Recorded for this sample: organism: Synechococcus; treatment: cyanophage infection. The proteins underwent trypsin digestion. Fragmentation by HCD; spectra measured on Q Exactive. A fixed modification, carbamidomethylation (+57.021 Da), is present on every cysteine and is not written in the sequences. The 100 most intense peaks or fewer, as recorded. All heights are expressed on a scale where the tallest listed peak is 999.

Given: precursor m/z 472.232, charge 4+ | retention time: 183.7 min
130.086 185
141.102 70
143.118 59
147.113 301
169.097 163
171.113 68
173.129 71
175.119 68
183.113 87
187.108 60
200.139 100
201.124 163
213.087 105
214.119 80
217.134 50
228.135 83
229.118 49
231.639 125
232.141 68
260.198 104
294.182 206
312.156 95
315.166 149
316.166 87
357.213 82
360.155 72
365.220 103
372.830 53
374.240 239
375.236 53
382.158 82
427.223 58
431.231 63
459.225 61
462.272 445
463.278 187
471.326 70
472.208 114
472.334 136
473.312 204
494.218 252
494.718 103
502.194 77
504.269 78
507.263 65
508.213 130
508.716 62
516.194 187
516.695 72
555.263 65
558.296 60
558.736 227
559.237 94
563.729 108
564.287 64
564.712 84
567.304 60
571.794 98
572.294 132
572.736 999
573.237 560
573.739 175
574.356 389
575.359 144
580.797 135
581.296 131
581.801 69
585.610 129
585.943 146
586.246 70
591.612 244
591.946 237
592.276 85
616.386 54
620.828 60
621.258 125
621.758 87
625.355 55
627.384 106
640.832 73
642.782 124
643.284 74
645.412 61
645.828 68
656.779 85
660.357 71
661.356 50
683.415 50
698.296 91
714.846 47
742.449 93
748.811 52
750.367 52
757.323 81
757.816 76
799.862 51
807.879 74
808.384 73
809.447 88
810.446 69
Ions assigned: 130.086: y1-NH3 | 143.118: a2 | 147.113: y1 | 171.113: b2 | 260.198: y2 | 315.166: internal TVN | 357.213: y3-NH3 | 374.240: y3 | 574.356: y5 | 575.359: y5 isotope | 627.384: y6-H2O | 714.846: y13++ | 742.449: y7 | 750.367: y14++ | 807.879: y15++ | 808.384: y15++ isotope
Rank 1: LGTDAGMLAFEPATVNIK + a calcium ion in place of two protons (+37.947 Da) (site open)
Reliability: 0.90